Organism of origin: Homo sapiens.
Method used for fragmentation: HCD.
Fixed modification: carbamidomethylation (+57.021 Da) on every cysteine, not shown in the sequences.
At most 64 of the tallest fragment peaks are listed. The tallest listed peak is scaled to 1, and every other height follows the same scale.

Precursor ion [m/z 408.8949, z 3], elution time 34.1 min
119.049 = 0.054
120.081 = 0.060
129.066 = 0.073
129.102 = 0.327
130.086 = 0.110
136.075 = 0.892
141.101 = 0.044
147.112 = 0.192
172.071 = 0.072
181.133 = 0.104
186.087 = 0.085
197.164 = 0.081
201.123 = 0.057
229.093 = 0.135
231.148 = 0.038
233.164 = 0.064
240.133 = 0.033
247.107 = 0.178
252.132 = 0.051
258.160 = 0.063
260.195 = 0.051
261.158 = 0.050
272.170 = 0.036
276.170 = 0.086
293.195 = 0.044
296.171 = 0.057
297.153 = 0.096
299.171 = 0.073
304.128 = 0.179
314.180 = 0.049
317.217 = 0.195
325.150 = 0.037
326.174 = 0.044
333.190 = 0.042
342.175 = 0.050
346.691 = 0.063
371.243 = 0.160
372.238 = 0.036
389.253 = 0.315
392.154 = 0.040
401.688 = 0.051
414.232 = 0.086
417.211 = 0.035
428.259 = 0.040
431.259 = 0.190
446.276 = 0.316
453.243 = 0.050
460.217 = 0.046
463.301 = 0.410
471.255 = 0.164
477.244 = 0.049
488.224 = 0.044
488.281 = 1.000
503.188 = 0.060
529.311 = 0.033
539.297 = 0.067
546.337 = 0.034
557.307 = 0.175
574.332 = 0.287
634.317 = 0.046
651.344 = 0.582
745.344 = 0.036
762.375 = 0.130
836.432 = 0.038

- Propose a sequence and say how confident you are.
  {"KFIGQYGNGLK": "very strong"}

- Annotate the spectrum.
  y1 at 147.11, y2 at 260.20, y3 at 317.22, y4 at 431.26, y5 at 488.28, y6 at 651.34, y6 2+ at 326.17, b2 at 276.17, b3 at 389.25, b4 at 446.28, b5 at 574.33, y1-H2O at 129.10, y1-NH3 at 130.09, y4-NH3 at 414.23, y5-NH3 at 471.26, y6-NH3 at 634.32, y7-NH3 at 762.38, b2-H2O at 258.16, b3-H2O at 371.24, b5-NH3 at 557.31, a5 at 546.34, int. GN at 172.07, int. GQ at 186.09, int. GNG at 229.09, int. FI-CO at 233.16, int. FI at 261.16, int. IGQ at 299.17, int. GNGL at 342.18, int. YGNG at 392.15, Imm-F at 120.08, Imm-Y at 136.08

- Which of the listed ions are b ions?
  b2, b3, b4 and b5.

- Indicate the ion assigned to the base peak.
  The m/z 488.281 peak is y5, meaning the last 5 residues (GNGLK), charge 1+.